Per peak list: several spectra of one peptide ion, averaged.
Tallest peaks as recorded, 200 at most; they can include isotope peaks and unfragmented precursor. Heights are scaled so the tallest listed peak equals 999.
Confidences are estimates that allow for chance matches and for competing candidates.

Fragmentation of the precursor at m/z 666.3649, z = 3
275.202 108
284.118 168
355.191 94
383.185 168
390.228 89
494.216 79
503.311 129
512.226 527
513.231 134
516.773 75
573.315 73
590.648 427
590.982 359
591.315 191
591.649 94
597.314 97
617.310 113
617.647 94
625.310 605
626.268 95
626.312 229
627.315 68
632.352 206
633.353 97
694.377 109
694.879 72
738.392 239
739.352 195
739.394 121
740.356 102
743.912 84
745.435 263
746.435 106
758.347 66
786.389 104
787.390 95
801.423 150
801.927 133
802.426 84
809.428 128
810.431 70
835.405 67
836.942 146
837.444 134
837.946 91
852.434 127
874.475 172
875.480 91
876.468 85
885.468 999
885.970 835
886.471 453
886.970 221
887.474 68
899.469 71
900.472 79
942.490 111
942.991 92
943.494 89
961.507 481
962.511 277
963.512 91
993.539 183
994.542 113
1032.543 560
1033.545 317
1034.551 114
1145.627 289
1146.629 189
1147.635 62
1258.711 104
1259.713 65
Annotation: 275.20: y2 | 390.23: y3 | 503.31: y4 | 632.35: y5 | 745.44: y6 | 874.48: y7 | 961.51: y8 | 1032.54: y9 | 516.77: y9++ | 1145.63: y10 | 573.32: y10++ | 1258.71: y11 | 694.38: y12++ | 743.91: y13++ | 801.42: y14++ | 836.94: y15++ | 885.47: y16++ | 590.65: y16+++ | 942.49: y17++ | 739.35: b7 | 852.43: b8 | 876.47: y16-H2O++ | 494.22: b5-NH3 | 835.41: b8-NH3 | 284.12: internal-PAD | 383.19: internal-PADV | 512.23: internal-PADVE | 625.31: internal-PADVEI | 513.23: internal-PADVE isotope | 590.98: y16+++ isotope | 591.32: y16+++ 2nd isotope | 591.65: y16+++ 3rd isotope | 626.31: internal-PADVEI isotope | 627.32: internal-PADVEI 2nd isotope | 633.35: y5 isotope | 694.88: y12++ isotope | 740.36: b7 isotope | 746.44: y6 isotope | 801.93: y14++ isotope | 802.43: y14++ 2nd isotope | 837.44: y15++ isotope | 837.95: y15++ 2nd isotope | 875.48: y7 isotope | 885.97: y16++ isotope | 886.47: y16++ 2nd isotope | 886.97: y16++ 3rd isotope | 942.99: y17++ isotope | 943.49: y17++ 2nd isotope | 962.51: y8 isotope | 963.51: y8 2nd isotope | 1033.55: y9 isotope | 1034.55: y9 2nd isotope | 1146.63: y10 isotope | 1147.64: y10 2nd isotope | 1259.71: y11 isotope
Best candidate: INPADVEIIASELELDKK [high, 99%]
Modifications: none
Calculated monoisotopic mass: 1996.0728 Da
Order not shown by the fragments: none

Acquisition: Species sampled: Zea mays. Fragmentation method: CID.